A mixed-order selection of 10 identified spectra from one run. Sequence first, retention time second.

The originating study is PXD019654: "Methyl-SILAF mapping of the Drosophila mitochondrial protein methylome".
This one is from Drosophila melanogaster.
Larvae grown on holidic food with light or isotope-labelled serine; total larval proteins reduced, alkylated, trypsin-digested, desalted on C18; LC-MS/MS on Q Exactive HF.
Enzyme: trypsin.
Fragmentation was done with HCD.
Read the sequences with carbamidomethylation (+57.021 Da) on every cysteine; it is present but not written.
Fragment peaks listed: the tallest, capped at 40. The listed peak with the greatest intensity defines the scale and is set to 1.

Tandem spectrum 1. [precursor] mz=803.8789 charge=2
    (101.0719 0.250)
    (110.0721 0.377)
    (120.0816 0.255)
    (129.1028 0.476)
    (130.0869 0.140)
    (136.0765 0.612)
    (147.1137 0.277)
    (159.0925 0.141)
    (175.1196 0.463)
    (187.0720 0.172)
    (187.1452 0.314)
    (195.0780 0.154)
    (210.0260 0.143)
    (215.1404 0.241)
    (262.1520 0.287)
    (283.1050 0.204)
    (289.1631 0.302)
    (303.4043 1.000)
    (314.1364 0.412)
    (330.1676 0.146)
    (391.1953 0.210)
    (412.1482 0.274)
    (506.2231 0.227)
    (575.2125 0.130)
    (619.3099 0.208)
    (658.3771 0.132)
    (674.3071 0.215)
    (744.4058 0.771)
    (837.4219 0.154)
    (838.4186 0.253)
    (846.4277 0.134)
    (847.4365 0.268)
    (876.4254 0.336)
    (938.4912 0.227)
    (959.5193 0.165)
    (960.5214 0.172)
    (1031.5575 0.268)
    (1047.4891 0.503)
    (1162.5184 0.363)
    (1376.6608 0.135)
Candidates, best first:
1. ETTLDGNAWLDESR, fairly confident
Assignments: 175.12 = y1; 262.15 = y2; 391.20 = y3; 506.22 = y4; 619.31 = y5; 876.43 = y7; 1047.49 = y9; 1162.52 = y10; 1376.66 = y12; 314.14 = b3-H2O; 159.09 = imm(W)
Probably co-isolated: LDTSKLNVNGGAIALGHPLGASGSR, charge 3, m/z 802.44; its peaks: 330.17 = b3; 658.38 = b6; 744.41 = y8; 938.49 = y10
RT: 100.0 min

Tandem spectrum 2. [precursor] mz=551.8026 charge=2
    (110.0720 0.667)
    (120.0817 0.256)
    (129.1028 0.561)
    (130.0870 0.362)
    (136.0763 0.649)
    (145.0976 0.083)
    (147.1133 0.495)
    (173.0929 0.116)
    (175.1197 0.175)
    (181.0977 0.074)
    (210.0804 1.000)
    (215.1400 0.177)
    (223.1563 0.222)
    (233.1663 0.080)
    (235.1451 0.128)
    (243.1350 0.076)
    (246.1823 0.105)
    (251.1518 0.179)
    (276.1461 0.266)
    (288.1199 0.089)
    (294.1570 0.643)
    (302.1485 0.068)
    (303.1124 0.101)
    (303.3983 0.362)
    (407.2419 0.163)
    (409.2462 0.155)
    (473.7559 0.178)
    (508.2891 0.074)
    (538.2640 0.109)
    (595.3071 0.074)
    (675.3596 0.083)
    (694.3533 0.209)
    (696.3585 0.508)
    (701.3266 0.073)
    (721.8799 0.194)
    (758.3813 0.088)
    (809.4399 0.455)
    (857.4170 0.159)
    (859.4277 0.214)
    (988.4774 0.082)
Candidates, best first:
1. GVHITADYVK, confident
Assignments: 147.11 = y1; 246.18 = y2; 409.25 = y3; 595.31 = y5; 696.36 = y6; 809.44 = y7; 473.76 = y8++; 294.16 = b3; 407.24 = b4; 508.29 = b5; 694.35 = b7; 857.42 = b8; 130.09 = y1-NH3; 276.15 = b3-H2O; 129.10 = a2; 145.10 = TA-CO internal; 173.09 = TA internal; 215.14 = IT internal; 223.16 = HI-CO internal; 251.15 = HI internal; 288.12 = TAD internal; 110.07 = imm(H); 136.08 = imm(Y)
RT: 70.4 min

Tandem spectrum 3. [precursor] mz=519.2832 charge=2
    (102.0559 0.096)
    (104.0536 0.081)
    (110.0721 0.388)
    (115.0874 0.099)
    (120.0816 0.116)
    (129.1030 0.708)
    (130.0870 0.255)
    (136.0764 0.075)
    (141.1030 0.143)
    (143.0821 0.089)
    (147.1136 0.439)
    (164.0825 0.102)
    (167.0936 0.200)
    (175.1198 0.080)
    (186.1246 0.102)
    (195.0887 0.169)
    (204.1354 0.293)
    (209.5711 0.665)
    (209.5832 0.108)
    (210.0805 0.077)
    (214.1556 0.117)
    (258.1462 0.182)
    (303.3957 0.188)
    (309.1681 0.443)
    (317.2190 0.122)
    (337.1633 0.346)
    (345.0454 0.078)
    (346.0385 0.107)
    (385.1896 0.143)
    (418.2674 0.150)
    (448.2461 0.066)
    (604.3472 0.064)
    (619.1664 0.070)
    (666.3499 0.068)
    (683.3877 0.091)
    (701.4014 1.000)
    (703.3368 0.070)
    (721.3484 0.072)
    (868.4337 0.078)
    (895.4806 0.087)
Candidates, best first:
1. AAGHPWTLGK, confident
Assignments: 147.11 = y1; 204.14 = y2; 317.22 = y3; 418.27 = y4; 604.35 = y5; 701.40 = y6; 895.48 = y8; 448.25 = y8++; 143.08 = b2; 337.16 = b4; 721.35 = b7; 129.10 = y1-H2O; 130.09 = y1-NH3; 186.12 = y2-H2O; 683.39 = y6-H2O; 703.34 = b7-H2O; 115.09 = a2; 309.17 = a4; 167.09 = GH-CO internal; 195.09 = GH internal; 385.19 = PWT internal; 110.07 = imm(H)
RT: 70.5 min

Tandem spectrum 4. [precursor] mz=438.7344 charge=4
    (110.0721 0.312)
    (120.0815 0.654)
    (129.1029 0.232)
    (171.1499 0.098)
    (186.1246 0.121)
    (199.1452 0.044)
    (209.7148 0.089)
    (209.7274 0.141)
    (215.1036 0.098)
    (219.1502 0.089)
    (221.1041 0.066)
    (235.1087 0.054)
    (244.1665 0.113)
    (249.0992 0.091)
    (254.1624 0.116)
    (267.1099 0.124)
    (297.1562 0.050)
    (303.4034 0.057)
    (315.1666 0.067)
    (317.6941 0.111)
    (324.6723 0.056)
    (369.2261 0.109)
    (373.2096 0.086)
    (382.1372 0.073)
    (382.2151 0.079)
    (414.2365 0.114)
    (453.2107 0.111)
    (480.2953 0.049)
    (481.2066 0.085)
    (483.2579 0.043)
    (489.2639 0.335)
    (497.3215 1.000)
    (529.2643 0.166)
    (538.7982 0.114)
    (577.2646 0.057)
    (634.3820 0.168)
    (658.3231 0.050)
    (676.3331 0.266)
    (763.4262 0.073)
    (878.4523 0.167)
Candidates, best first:
1. GKEVDFVVDEHPRPK, confident
Assignments: 244.17 = y2; 497.32 = y4; 634.38 = y5; 317.69 = y5++; 763.43 = y6; 382.22 = y6++; 878.45 = y7; 489.26 = y8++; 538.80 = y9++; 186.12 = b2; 315.17 = b3; 414.24 = b4; 529.26 = b5; 676.33 = b6; 129.10 = y1-H2O; 480.30 = y4-NH3; 373.21 = y6-H2O++; 297.16 = b3-H2O; 658.32 = b6-H2O; 171.15 = VV-CO internal; 199.15 = VV internal; 215.10 = VD internal; 249.10 = EH-H2O internal; 254.16 = PR internal; 267.11 = EH internal; 382.14 = DEH internal; 481.21 = VDEH internal; 110.07 = imm(H); 120.08 = imm(F)
RT: 67.3 min

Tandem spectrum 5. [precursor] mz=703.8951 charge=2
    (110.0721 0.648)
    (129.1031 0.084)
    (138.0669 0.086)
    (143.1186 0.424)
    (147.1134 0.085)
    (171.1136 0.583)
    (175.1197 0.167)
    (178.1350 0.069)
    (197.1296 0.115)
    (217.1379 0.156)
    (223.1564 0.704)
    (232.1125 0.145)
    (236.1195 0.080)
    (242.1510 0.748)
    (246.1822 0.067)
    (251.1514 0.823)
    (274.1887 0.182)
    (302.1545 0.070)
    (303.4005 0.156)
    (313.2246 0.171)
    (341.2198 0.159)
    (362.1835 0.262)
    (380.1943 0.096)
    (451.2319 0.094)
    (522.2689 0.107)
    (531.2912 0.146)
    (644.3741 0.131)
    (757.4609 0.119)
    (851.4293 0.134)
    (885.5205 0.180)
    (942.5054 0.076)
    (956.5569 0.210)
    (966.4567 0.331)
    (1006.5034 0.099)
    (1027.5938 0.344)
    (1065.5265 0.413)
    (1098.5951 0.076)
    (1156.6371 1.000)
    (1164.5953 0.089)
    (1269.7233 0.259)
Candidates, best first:
1. HLEAAQLLGAEVR, confident
Assignments: 175.12 = y1; 274.19 = y2; 531.29 = y5; 644.37 = y6; 757.46 = y7; 885.52 = y8; 956.56 = y9; 1027.59 = y10; 1156.64 = y11; 1269.72 = y12; 251.15 = b2; 380.19 = b3; 451.23 = b4; 522.27 = b5; 362.18 = b3-H2O; 223.16 = a2; 110.07 = imm(H)
Probably co-isolated: GLAVVDNSFQEVK, charge 2, m/z 703.37; its peaks: 147.11 = y1; 171.11 = b2; 242.15 = b3; 246.18 = y2; 341.22 = b4; 851.43 = y7; 966.46 = y8; 1065.53 = y9; 1164.60 = y10
RT: 97.9 min

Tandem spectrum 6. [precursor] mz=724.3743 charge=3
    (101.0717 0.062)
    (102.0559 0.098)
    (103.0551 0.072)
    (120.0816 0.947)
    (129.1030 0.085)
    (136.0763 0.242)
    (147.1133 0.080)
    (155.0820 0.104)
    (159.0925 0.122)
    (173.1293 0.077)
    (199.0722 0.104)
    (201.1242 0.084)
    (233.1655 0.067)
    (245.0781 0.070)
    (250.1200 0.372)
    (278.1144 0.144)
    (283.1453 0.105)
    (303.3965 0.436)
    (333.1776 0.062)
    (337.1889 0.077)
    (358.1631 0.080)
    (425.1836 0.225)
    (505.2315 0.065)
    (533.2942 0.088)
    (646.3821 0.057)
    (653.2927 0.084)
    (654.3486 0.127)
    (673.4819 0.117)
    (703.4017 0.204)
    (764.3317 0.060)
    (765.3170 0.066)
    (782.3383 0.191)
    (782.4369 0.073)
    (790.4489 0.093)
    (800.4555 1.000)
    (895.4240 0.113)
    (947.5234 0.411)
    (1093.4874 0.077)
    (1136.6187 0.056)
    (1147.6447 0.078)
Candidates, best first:
1. NYFIDEIESIFPGLSLADK, confident
Assignments: 147.11 = y1; 333.18 = y3; 533.29 = y5; 646.38 = y6; 703.40 = y7; 800.46 = y8; 947.52 = y9; 1147.64 = y11; 278.11 = b2; 425.18 = b3; 653.29 = b5; 782.34 = b6; 895.42 = b7; 129.10 = y1-H2O; 782.44 = y8-H2O; 764.33 = b6-H2O; 765.32 = b6-NH3; 1093.49 = b9-H2O; 250.12 = a2; 155.08 = PG internal; 173.13 = SI-CO internal; 201.12 = SI internal; 245.08 = DE internal; 358.16 = IDE internal; 505.23 = FIDE internal; 102.06 = imm(E); 120.08 = imm(F); 136.08 = imm(Y)
RT: 147.6 min

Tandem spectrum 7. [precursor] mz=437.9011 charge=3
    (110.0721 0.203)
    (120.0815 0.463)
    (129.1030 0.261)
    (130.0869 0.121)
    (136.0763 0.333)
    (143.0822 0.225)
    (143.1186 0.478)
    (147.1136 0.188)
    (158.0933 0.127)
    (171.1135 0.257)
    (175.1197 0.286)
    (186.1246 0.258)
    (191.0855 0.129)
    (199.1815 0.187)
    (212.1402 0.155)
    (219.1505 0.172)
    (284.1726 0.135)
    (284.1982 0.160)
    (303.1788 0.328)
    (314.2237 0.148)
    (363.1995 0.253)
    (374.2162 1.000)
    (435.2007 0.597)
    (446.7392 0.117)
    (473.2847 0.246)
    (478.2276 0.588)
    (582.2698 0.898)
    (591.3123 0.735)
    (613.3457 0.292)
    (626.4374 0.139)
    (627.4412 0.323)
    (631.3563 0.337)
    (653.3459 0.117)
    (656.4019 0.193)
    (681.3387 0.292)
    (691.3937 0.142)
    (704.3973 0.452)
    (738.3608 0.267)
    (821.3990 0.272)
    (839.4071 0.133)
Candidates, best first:
1. RYDFVGTVAAGR, confident
Assignments: 175.12 = y1; 303.18 = y3; 374.22 = y4; 473.28 = y5; 631.36 = y7; 435.20 = b3; 582.27 = b4; 681.34 = b5; 738.36 = b6; 839.41 = b7; 158.09 = y1-NH3; 613.35 = y7-H2O; 821.40 = b7-H2O; 653.35 = a5; 143.08 = AA internal; 143.12 = VA-CO internal; 171.11 = VA internal; 120.08 = imm(F); 136.08 = imm(Y)
RT: 82.3 min

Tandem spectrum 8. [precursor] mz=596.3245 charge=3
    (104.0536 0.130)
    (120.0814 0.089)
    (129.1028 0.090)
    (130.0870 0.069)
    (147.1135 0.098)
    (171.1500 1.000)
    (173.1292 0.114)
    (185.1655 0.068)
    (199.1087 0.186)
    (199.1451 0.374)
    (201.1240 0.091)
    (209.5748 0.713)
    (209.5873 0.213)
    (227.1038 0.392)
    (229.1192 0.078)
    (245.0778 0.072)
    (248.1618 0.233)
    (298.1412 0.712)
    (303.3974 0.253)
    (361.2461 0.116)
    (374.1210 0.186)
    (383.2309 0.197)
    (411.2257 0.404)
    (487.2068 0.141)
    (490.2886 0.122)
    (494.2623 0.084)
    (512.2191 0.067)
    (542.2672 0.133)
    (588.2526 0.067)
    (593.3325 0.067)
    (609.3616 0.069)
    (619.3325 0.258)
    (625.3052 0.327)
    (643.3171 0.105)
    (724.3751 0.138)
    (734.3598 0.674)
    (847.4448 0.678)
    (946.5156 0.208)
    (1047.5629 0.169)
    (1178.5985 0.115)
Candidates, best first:
1. VVPEAIMTVIDEELTK, confident
Assignments: 147.11 = y1; 248.16 = y2; 361.25 = y3; 490.29 = y4; 619.33 = y5; 734.36 = y6; 847.44 = y7; 946.52 = y8; 1047.56 = y9; 1178.60 = y10; 199.15 = b2; 609.36 = b6; 129.10 = y1-H2O; 130.09 = y1-NH3; 171.15 = a2; 173.13 = TV-CO internal; 199.11 = PE-CO internal; 201.12 = TV internal; 227.10 = PE internal; 229.12 = ID internal; 245.08 = DE internal; 298.14 = PEA internal; 374.12 = DEE internal; 411.23 = PEAI internal; 487.21 = IDEE internal; 542.27 = PEAIM internal; 643.32 = PEAIMT internal; 104.05 = imm(M)
RT: 141.9 min

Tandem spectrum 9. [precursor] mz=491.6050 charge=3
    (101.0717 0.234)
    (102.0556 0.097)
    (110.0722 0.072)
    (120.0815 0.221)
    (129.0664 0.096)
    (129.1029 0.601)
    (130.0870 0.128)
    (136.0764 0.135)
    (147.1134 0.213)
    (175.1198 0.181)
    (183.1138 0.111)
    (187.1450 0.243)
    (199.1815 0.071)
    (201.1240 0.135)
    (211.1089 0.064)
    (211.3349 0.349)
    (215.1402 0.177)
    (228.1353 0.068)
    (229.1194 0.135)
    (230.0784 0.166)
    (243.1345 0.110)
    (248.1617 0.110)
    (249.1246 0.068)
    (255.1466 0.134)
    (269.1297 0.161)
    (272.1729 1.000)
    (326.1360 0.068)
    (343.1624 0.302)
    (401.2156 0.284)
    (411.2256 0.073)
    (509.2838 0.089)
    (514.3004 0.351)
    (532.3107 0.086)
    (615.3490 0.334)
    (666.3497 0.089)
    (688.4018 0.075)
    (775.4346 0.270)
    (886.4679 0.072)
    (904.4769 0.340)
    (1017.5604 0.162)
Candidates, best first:
1. INDLIESGVKEGAK, confident
Assignments: 147.11 = y1; 532.31 = y5; 688.40 = y7; 775.43 = y8; 904.48 = y9; 1017.56 = y10; 509.28 = y10++; 228.14 = b2; 343.16 = b3; 129.10 = y1-H2O; 130.09 = y1-NH3; 201.12 = y2-NH3; 514.30 = y5-H2O; 886.47 = y9-H2O; 211.11 = b2-NH3; 326.14 = b3-NH3; 102.06 = imm(E)
RT: 76.3 min

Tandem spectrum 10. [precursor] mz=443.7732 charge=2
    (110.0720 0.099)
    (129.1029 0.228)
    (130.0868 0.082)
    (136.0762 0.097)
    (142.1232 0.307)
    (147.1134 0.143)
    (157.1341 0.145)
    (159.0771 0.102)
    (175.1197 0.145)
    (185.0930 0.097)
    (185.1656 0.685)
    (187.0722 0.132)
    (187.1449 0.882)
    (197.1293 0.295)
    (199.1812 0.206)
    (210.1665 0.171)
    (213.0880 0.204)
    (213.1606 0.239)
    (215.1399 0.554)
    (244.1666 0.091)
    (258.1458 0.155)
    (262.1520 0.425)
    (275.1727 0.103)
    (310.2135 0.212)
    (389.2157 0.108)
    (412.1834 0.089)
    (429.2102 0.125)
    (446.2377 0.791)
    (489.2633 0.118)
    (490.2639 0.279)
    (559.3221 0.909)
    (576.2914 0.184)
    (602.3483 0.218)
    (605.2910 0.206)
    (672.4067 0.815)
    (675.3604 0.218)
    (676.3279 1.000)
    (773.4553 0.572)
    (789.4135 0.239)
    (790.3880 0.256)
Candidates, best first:
1. ITIIGNQK, confident
Assignments: 147.11 = y1; 275.17 = y2; 389.22 = y3; 446.24 = y4; 559.32 = y5; 672.41 = y6; 773.46 = y7; 215.14 = b2; 129.10 = y1-H2O; 130.09 = y1-NH3; 258.15 = y2-NH3; 429.21 = y4-NH3; 197.13 = b2-H2O; 310.21 = b3-H2O; 187.14 = a2
Probably co-isolated: VLADLDSR, charge 2, m/z 444.75; its peaks: 175.12 = y1; 213.16 = b2; 262.15 = y2; 490.26 = y4; 605.29 = y5; 676.33 = y6; 789.41 = y7
RT: 66.9 min